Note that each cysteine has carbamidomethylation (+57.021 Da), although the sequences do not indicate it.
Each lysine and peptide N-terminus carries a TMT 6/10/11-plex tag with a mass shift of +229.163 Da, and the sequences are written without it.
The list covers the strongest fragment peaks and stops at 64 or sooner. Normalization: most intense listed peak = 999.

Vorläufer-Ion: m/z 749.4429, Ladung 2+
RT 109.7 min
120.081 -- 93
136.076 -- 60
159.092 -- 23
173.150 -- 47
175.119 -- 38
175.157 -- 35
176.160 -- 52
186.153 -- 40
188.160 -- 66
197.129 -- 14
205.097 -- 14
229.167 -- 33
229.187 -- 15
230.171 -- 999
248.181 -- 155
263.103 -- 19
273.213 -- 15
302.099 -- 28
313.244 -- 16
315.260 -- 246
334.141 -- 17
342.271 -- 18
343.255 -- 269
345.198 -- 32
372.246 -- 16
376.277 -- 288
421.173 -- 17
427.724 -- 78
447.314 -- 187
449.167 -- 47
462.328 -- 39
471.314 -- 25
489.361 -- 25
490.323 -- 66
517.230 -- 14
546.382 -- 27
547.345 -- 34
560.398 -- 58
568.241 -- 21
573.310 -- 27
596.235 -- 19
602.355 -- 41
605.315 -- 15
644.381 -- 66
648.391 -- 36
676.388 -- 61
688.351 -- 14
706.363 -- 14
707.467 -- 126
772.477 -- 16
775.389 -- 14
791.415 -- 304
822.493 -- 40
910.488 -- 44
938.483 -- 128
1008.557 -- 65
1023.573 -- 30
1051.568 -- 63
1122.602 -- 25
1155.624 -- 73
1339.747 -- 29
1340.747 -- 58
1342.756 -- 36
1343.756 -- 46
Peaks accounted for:
376.277 y1
447.314 y2
560.398 y3
707.467 y4
822.493 y5
1008.557 y7
1155.624 y8
343.255 b1
490.323 b2
547.345 b3
676.388 b4
791.415 b5
938.483 b6
1051.568 b7
1122.602 b8
315.260 a1
462.328 a2
648.391 a4
910.488 a6
1023.573 a7
205.097 int. FG
263.103 int. DF
302.099 int. GED
334.141 int. FGE
449.167 int. FGED
120.081 immonium F
230.171 whole tag
Top candidate: IFGEDFIAK
Chance of being right: 99%
Modifications: only the fixed ones; Calculated mass: 1496.8645 Da; Intensity explained: 73%; Bonds covered: 8 of 8; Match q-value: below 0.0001; Protein match: Heat shock 70 kDa protein 12B (Hspa12b, Q9CZJ2); Location: 367-375; Observed mass: 1496.871 Da; Residues the ladder does not order: none

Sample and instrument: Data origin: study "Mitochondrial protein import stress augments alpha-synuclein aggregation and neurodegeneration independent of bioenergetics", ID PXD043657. Derived from Mus musculus. Experimental condition: material: spinal cord, Triton X-100 insoluble fraction; extract: 0.5% Triton X-100 insoluble fraction. Proteolysis was carried out with trypsin. Spectrometer: Orbitrap Fusion Lumos.